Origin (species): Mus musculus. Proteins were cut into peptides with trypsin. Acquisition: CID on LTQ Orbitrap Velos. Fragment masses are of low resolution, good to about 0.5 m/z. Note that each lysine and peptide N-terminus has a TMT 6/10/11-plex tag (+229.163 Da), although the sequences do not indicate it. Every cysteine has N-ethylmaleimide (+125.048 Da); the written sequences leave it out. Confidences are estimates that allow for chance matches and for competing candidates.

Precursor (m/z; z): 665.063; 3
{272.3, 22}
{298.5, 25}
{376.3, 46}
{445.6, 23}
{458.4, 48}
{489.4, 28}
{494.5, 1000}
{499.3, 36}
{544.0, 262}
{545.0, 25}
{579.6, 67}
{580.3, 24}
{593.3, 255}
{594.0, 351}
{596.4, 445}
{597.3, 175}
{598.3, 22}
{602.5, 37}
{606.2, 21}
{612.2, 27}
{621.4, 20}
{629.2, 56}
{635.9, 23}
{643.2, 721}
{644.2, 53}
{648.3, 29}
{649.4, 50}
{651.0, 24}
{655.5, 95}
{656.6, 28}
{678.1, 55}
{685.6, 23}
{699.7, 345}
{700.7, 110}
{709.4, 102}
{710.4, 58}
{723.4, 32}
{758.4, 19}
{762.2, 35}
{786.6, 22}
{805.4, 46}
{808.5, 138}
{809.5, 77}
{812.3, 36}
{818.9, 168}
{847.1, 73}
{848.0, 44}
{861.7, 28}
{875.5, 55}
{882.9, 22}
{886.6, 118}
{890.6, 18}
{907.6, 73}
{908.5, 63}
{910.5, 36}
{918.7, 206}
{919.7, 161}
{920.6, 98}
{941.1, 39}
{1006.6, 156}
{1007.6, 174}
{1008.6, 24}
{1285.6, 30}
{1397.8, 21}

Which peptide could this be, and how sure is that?
KGCDVVVIPAGVPR
Certainty: very strong, 99%
Close rivals: nothing close

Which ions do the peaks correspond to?
494.5: b(4)^2+, 499.3: y(5), 544.0: b(5)^2+, 593.3: b(6)^2+, 596.4: y(6), 597.3: y(6) 13C, 643.2: b(7)^2+, 699.7: b(8)^2+, 709.4: y(7), 710.4: y(7) 13C, 808.5: y(8), 809.5: y(8) 13C, 861.7: b(12)^2+, 907.6: y(9), 1006.6: y(10), 1397.8: b(8)

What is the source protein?
Malate dehydrogenase, mitochondrial (Mdh2, P08249), residues 91 to 104.

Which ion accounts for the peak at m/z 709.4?
The identity of the m/z 709.4 peak is y(7): the last 7 residues (IPAGVPR), charge 1+.

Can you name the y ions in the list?
y5, y6, y7, y8, y9 and y10.